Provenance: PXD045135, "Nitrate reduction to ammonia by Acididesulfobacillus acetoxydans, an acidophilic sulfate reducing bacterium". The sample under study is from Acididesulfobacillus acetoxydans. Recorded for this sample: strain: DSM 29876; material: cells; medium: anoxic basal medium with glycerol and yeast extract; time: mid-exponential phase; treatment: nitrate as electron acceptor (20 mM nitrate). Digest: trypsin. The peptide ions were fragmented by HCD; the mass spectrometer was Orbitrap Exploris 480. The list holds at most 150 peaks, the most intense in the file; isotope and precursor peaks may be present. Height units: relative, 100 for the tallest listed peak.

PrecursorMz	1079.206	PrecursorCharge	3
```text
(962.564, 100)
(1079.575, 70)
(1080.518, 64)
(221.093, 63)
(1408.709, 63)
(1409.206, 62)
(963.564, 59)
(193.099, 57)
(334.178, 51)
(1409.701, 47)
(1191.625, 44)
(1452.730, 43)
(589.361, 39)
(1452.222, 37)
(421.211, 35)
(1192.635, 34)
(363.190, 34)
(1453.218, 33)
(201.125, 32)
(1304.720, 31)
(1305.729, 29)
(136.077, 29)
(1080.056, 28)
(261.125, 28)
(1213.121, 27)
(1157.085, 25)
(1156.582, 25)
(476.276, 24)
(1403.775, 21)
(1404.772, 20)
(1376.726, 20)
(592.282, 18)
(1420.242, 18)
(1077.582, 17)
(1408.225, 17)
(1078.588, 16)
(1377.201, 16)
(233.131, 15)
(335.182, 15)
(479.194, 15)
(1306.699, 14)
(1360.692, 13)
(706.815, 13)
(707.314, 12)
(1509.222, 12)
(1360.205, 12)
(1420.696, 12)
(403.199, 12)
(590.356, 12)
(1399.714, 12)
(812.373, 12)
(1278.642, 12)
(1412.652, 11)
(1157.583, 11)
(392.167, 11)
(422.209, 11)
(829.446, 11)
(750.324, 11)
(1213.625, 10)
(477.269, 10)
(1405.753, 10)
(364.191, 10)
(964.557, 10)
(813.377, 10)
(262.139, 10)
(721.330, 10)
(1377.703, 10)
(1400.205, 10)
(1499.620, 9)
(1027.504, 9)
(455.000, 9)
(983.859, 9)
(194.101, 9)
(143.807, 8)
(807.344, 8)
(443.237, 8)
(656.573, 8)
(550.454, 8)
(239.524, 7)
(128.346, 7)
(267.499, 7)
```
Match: GYISPYMITDTDKM[Oxidation]EAVLNDPYILITDK
Confidence: 0.80
Could also be: GYISPYM[Oxidation]ITDTDKMEAVLNDPYILITDK 0.10
Localization is not certain.
Source protein: Chaperonin GroEL (groEL, A0A8S0XW11)
Peak annotations for the leading candidate: y8 962.564; b2 221.093; y8 isotope 963.564; a2 193.099; b3 334.178; y10 1191.625; y5 589.361; b4 421.211; y10 isotope 1192.635; y3 363.190; internal IS 201.125; y11 1304.720; y11 isotope 1305.729; imm. Y 136.077; internal PY 261.125; y4 476.276; y12 1403.775; y12 isotope 1404.772; y9 1077.582; y24 2+ 1408.225; y9 isotope 1078.588; internal PY-CO 233.131; b3 isotope 335.182; b4-H2O 403.199; b7 812.373; internal PYM 392.167; internal YIS 364.191; b7 isotope 813.377; y2 262.139; internal PYMITD 721.330; a2 isotope 194.101